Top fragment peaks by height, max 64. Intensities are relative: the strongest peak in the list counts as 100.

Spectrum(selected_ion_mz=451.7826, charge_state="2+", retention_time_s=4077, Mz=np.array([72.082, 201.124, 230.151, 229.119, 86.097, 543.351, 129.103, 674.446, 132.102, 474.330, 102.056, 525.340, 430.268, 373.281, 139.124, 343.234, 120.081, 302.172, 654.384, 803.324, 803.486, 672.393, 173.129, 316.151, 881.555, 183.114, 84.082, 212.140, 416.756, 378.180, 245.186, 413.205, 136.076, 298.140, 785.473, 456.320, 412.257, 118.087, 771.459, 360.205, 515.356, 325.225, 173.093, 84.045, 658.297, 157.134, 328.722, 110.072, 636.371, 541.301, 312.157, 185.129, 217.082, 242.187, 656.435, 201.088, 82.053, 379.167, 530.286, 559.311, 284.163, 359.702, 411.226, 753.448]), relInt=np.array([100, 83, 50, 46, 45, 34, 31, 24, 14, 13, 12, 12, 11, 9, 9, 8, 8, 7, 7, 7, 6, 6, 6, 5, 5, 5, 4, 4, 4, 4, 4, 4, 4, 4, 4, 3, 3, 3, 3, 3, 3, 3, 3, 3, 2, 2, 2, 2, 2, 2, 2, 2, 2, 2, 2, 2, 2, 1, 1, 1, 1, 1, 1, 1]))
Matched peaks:
72.082: V immonium
84.045: E-H2O immonium
84.082: K-NH3 immonium
86.097: L/I immonium
102.056: E immonium
132.102: y1
201.124: a2
212.140: TK-H2O internal
217.082: ES internal
229.119: b2
230.151: TK internal
242.187: KI internal
245.186: y2
284.163: SIT-H2O internal
298.140: b3-H2O
302.172: SIT internal
316.151: b3
325.225: ITK-H2O internal
328.722: y6-H2O^2
343.234: ITK internal
373.281: y3
411.226: b4-H2O
430.268: SITK internal
456.320: y4-H2O
474.330: y4
530.286: b5
656.435: y6-H2O
674.446: y6
753.448: b7-H2O
771.459: b7
785.473: y7-H2O
803.486: y7
Match: VESITKII, 99%
PTMs: none
Precursor mass error: +2.4 ppm
Matched intensity: 73%
Cleavages seen: 7 of 7
Protein match: Son of sevenless homolog 1 (SOS1, Q07889)
Protein's organism: Homo sapiens
Neutral mass: 901.551 Da
Residues whose order the peaks leave open: none

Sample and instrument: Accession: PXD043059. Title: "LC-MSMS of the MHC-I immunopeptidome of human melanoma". The biological material was derived from Homo sapiens. Sample details: extract: MHC class I immunoprecipitated peptides. Peptides analyzed as is, no protease digest. Data acquired on orbitrap.